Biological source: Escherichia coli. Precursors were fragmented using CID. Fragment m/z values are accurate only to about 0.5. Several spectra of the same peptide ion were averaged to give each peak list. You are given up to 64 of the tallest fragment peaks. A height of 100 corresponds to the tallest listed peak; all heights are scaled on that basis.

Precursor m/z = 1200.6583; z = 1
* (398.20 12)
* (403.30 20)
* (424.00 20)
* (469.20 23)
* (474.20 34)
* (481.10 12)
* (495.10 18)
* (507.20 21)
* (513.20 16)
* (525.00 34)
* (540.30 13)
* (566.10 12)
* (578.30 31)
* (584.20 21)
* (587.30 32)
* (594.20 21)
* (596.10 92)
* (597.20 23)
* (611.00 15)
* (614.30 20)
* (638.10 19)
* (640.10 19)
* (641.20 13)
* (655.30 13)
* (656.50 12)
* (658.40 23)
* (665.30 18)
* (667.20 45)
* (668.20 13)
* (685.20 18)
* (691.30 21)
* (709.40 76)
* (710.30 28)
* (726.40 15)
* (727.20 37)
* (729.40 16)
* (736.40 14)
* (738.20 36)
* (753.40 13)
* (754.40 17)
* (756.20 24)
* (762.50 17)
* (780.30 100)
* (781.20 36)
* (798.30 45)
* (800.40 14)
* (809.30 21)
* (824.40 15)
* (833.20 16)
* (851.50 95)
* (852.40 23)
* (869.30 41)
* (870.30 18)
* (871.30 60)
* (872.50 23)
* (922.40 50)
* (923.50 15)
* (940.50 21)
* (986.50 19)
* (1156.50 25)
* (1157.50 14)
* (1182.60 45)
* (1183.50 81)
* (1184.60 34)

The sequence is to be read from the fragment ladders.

The precursor, m/z 1200.6583 with charge state 1+, has neutral mass 1199.651 Da.

y series (read from the C-terminus; start 19.018, water plus a proton):
y? 474.20: +455.18 = residues not identified by this step
y? 587.30: +113.10 = L/I
y? 658.40: +71.10 = A
y? 729.40: +71.00 = A
y? 800.40: +71.00 = A
y? 871.30: +70.90 = A
y? 986.50: +115.20 = D
Difference between MH+ and the last y ion: 214.16 = perhaps D + V, or L/I + T (order unknown)

With a proton (1.007) as the starting point, the b ladder from the N-terminus reads:
b? 614.30: +613.29 = residues not identified by this step
b? 727.20: +112.90 = L/I
b? 798.30: +71.10 = A
b? 869.30: +71.00 = A
b? 940.50: +71.20 = A
Whole peptide (MH+, less water) minus the last b ion: 242.15 = perhaps E + L/I, or K/Q + N (order unknown)

From these steps alone: [214.16 Da]DAAAALAAA[242.15 Da]. I and L are not distinguished.

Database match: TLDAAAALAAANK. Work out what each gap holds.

214.16 = TL (calculated 214.132)
242.15 = NK (calculated 242.138)
Its calculated mass is 1199.651 Da, and the precursor gives 1199.651.

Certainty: 0.99
Peaks accounted for: 474.20 y5, 525.00 b6-H2O, 587.30 y6, 596.10 b7-H2O, 597.20 b7-H2O iso1, 614.30 b7, 658.40 y7, 709.40 b8-H2O, 710.30 b8-H2O iso1, 727.20 b8, 729.40 y8, 780.30 b9-H2O, 781.20 b9-H2O iso1, 798.30 b9, 800.40 y9, 851.50 b10-H2O, 852.40 b10-H2O iso1, 869.30 b10, 870.30 b10 iso1, 871.30 y10, 922.40 b11-H2O, 923.50 b11-H2O iso1, 940.50 b11, 986.50 y11, 1182.60 precursor-H2O